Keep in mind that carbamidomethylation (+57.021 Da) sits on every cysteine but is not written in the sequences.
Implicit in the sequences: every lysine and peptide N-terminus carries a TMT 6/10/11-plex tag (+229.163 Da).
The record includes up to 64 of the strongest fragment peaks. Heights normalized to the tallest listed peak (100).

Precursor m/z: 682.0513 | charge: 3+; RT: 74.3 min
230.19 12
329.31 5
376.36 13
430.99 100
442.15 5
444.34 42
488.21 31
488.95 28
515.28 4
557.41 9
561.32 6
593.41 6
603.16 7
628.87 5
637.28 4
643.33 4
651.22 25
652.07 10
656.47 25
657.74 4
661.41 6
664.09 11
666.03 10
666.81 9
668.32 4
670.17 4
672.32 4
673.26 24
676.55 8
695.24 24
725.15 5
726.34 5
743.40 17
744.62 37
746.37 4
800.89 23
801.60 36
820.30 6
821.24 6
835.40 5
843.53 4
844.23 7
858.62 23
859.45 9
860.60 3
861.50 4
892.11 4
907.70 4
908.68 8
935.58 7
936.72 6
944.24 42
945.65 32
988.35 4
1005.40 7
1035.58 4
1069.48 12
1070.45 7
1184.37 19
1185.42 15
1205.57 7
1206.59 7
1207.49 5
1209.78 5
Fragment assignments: y1 at 376.36, y6++ at 430.99, y7++ at 488.21, y11++ at 651.22, y12++ at 695.24, y13++ at 744.62, y14++ at 800.89, y15++ at 858.62, b1 at 329.31, b2 at 444.34, b3 at 557.41, b4 at 656.47, b5 at 743.40, b9 at 1069.48, y6-NH3 at 843.53, b9 isotope at 1070.45
Candidate sequences:
  VDIVSPGGDN[Deamidated]AGSLRK (prob. 90%)
Modified residues: deamidation on N10
Chemical formula: C82[13C]8H152N22[15N]2O29
Calculated monoisotopic mass: 2043.1366 Da
Error: -2.2 ppm
Share of listed intensity explained: 48%
Bond coverage: 8 of 15
Precursor neutral mass: 2043.132 Da
Residues whose order the peaks leave open: P6-D9, A11-R15

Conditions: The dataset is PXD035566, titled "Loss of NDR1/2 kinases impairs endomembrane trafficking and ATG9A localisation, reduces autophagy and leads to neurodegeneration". The sample derives from Mus musculus. Recorded for this sample: strain: C57BL/6J background; material: hippocampus; time: postnatal day 20; extract: total proteome (phospho-enrichment flow-through), high-pH reversed-phase fraction; tmt mix: 5 control and 5 Ndr1/2 double knockout hippocampi; fraction: high-pH fraction 4. The proteins had been digested by trypsin. The peptide ions were fragmented by CID; the mass spectrometer was Orbitrap Eclipse. Fragments were measured at unit resolution, so match them within 0.5 m/z.